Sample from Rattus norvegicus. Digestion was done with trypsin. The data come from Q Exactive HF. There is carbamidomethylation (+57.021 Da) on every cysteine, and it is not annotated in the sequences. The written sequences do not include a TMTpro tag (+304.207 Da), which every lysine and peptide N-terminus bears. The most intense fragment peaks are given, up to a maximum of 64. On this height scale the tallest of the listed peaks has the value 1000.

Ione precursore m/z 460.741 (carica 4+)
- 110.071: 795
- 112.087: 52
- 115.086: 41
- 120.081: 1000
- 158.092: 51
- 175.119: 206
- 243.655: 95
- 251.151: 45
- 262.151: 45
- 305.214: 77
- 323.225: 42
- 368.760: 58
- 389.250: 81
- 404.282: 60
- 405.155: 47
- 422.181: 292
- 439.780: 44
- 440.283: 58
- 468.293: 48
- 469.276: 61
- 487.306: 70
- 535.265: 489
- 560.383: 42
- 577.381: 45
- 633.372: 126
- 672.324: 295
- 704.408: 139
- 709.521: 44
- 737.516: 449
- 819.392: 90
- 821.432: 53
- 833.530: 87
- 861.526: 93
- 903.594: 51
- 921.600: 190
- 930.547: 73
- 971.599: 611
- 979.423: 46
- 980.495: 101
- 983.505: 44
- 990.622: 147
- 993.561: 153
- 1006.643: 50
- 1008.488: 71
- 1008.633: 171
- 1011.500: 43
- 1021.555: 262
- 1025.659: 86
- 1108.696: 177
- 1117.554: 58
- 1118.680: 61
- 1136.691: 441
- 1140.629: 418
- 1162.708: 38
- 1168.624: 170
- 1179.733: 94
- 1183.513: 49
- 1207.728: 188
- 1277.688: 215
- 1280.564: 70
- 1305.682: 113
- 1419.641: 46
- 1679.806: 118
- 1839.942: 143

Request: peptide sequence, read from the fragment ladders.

From precursor m/z 460.741 and charge 4+, the neutral mass comes to 1838.935 Da.

In the y series, reading runs from the C-terminus and begins at water plus a proton (19.018):
y1 175.119: +156.101 = R
y2 262.151: +87.032 = S
y3 422.181: +160.030 = C(+57.02)
y4 535.265: +113.084 = L/I
y5 672.324: +137.059 = H
y6 819.392: +147.068 = F
y7 979.423: +160.031 = C(+57.02)
y9 1183.513: +204.090 = a gap, perhaps F + G
y10 1280.564: +97.051 = P
Step from the last y ion to MH+: 559.38 = a gap, perhaps R + V, after taking off the terminal +304.21

The b ions, taken from the N-terminus, build up from a proton (1.007):
b1 404.282: +403.275 = V with the terminal +304.21
b2 560.383: +156.101 = R
b? 861.526: +301.143 = an unresolved gap
b? 1021.555: +160.029 = C(+57.02)
b? 1168.624: +147.069 = F
b? 1305.682: +137.058 = H

Combined: VRP[204.090 Da]CFHLCSR. These steps give only the mass of each gap. Leu and Ile weigh the same, so both are written L.

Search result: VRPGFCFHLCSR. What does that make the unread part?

GF accounts for the 204.090 gap (calc. 204.090).
Peptide mass: 1838.936 Da (calculated).

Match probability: 0.99
Peak identities: 175.119 (y1+) | 262.151 (y2+) | 422.181 (y3+) | 535.265 (y4+) | 672.324 (y5+) | 819.392 (y6+) | 979.423 (y7+) | 1183.513 (y9+) | 1280.564 (y10+) | 404.282 (b1+) | 560.383 (b2+) | 861.526 (b5+) | 1021.555 (b6+) | 1168.624 (b7+) | 1305.682 (b8+) | 158.092 (y1-NH3+) | 405.155 (y3-NH3+) | 1419.641 (y11-NH3+) | 833.530 (a5+) | 993.561 (a6+) | 1140.629 (a7+) | 1277.688 (a8+) | 1839.942 (prec+) | 251.151 (internal HL) | 110.071 (imm(H)) | 112.087 (imm(R-NH3)) | 120.081 (imm(F)) | 305.214 (cleaved tag)